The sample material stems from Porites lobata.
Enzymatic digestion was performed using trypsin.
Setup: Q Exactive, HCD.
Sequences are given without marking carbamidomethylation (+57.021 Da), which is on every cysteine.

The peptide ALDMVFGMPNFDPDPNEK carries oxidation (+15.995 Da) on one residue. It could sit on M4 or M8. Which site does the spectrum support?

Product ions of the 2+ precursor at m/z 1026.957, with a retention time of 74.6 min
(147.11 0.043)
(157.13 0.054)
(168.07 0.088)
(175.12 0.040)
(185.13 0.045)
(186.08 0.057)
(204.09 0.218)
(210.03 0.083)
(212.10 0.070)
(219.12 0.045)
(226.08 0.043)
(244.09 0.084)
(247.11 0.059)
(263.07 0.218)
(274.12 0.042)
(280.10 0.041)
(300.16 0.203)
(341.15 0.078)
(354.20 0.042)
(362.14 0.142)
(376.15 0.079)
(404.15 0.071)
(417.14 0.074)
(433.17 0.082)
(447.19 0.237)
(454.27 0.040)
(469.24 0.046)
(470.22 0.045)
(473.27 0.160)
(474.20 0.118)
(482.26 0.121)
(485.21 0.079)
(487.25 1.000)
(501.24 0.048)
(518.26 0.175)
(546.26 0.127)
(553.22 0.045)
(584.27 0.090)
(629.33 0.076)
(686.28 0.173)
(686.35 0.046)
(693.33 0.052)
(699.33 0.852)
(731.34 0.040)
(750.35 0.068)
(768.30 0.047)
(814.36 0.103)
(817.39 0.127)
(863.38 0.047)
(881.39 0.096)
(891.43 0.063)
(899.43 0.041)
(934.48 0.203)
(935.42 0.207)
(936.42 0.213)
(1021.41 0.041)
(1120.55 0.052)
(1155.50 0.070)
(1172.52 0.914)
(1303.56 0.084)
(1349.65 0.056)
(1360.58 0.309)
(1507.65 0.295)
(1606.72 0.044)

A fit to b4 at 447.19, y12 at 1360.58 and y13 at 1507.65 is obtained with M4 and not with M8. The site is M4, that is, ALDM(ox)VFGMPNFDPDPNEK.

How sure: secure, 99%
Fragment annotation: 487.25 y4; 1172.52 y10; 699.33 y6; 1360.58 y12; 1507.65 y13; 447.19 b4; 263.07 internal DM(ox); 300.16 b3; 518.26 a5; 686.28 internal PNFDPD; 362.14 internal DM(ox)V; 817.39 b8-CH4SO; 546.26 b5; 482.26 b5-CH4SO; 474.20 internal PNFD; 814.36 y7; 881.39 b8; 1303.56 y11; 244.09 internal NE; 376.15 internal LDM(ox); 341.15 internal PNE; 629.33 b6-CH4SO; 1155.50 y10-NH3; 212.10 internal PN; 750.35 b7; 247.11 internal M(ox)V; 157.13 a2; 693.33 b6; 863.38 b8-H2O; 686.35 b7-CH4SO; 469.24 y4-H2O; 219.12 internal M(ox)V-CO; 185.13 b2; 470.22 y4-NH3; 553.22 internal PDPNE; 1606.72 y14; 226.08 internal NE-H2O; 147.11 y1